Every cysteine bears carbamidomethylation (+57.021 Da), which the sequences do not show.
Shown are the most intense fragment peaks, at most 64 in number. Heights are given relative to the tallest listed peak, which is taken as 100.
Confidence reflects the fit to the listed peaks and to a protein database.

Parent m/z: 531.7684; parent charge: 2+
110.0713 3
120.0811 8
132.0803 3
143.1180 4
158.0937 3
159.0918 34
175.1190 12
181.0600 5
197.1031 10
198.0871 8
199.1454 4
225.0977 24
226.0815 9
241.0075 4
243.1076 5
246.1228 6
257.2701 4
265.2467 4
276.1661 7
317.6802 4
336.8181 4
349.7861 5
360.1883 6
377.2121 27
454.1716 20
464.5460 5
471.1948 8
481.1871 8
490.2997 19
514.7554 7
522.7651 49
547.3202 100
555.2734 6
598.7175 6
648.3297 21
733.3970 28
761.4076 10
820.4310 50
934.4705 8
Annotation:
175.1190	y1 +R
276.1661	y2 +T
377.2121	y3 +T
490.2997	y4 +L
547.3202	y5 +G
733.3970	y6 +W
820.4310	y7 +S
934.4705	y8 +N
243.1076	b2 +QN
158.0937	y1-17
360.1883	y3-17
225.0977	b2-18
226.0815	b2-17
522.7651	p-18^2
159.0918	W immonium
Match: QNSWGLTTR (99%)
Modified residues: none
Elemental formula: C45H71N15O15
Precursor mass error: -3.0 ppm
Explained intensity: 69%
Bond coverage: 8 of 8
From protein: Bifunctional glutamate/proline--tRNA ligase (EPRS1, P07814)
Residues: 1270-1278
Organism: Homo sapiens

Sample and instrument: Species: Homo sapiens. Fragmentation method: HCD.